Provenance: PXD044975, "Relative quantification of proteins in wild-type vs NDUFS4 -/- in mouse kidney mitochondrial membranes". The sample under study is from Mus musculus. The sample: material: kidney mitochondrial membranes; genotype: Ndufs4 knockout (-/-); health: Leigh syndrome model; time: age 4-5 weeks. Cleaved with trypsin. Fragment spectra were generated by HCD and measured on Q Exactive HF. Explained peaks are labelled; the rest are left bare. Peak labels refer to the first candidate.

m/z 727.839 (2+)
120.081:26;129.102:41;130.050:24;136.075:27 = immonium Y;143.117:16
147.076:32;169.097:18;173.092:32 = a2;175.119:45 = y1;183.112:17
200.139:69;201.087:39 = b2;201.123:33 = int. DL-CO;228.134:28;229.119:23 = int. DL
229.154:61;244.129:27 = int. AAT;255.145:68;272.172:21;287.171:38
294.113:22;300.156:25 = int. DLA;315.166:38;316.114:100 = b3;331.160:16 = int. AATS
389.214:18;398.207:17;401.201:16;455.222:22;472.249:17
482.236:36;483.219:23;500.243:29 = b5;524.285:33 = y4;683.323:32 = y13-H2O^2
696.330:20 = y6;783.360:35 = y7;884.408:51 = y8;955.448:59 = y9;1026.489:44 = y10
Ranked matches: {"AEDLAATSGDSVYR": "confident, 99%"}
Monoisotopic mass: 1453.6685 Da
Cleavages seen: 9 of 13
From protein: Glutamyl aminopeptidase (Enpep, P16406)
Taxon: Mus musculus
Specificity: one end was not made by the enzyme
Order not shown by the fragments: A1-E2, G9-D10, S11-Y13